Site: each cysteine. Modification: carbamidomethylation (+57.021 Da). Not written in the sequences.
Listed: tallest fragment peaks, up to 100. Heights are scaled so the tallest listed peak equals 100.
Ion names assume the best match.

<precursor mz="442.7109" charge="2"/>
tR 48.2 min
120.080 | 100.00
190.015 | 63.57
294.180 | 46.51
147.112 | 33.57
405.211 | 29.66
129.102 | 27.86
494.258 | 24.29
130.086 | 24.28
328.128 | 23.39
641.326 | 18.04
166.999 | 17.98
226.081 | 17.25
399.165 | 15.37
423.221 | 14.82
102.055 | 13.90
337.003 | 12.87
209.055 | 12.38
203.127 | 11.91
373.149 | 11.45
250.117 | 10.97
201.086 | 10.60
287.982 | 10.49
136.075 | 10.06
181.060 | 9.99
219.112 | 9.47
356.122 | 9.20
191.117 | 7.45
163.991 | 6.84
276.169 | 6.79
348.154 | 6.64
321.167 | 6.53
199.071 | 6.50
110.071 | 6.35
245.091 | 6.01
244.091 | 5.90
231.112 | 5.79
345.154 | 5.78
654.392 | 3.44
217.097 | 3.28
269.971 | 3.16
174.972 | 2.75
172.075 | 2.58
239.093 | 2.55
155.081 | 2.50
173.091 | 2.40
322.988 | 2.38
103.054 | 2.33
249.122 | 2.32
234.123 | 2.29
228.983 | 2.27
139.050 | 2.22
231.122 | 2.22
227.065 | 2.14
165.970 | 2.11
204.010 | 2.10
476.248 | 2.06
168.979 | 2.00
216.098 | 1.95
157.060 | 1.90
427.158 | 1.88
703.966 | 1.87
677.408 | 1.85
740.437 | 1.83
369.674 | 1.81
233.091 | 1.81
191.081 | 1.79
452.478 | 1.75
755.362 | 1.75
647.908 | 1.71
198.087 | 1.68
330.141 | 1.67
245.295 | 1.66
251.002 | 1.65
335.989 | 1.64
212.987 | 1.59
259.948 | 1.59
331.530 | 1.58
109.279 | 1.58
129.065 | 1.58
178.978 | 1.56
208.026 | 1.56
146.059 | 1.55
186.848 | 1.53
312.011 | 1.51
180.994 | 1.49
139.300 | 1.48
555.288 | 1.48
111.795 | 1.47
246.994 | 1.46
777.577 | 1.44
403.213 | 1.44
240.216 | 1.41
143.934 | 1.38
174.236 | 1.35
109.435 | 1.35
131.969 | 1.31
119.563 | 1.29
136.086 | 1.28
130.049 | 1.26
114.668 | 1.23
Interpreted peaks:
- 147.11: y1
- 294.18: y2
- 423.22: y3
- 494.26: y4
- 641.33: y5
- 321.17: y5^2+
- 755.36: y6
- 244.09: b2
- 129.10: y1-18
- 130.09: y1-17
- 276.17: y2-18
- 405.21: y3-18
- 476.25: y4-18
- 369.67: y6-17^2+
- 226.08: b2-18
- 227.07: b2-17
- 373.15: b3-18
- 102.06: a1
- 216.10: a2
- 173.09: int. AE-28
- 191.12: int. FA-28
- 201.09: int. AE
- 219.11: int. FA
- 330.14: int. FAE-18
- 348.15: int. FAE
- 120.08: imm F
Candidates:
- ENFAEFK (99%)
Mods: none
Error: -0.4 ppm
Matched intensity: 55%
Cleavages seen: 6 of 6
Source protein: E2 ubiquitin-conjugating enzyme (Bma-ubc-7, A0A0J9Y9B0)
Residues: 146-152
Neutral mass: 883.407 Da

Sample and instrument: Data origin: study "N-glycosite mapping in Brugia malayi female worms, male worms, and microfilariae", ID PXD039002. Sampled organism(s): Brugia malayi. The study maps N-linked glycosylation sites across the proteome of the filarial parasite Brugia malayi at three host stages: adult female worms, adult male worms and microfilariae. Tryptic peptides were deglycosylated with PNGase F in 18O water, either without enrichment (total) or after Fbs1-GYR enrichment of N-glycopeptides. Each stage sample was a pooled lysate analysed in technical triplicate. Experimental condition: material: whole worms; time: adult female; treatment: PNGase F deglycosylation in 18O water; extract: total tryptic peptides (no enrichment). Cleavage enzyme: trypsin. The fragmentation method was HCD, and the measurements were made on Q Exactive.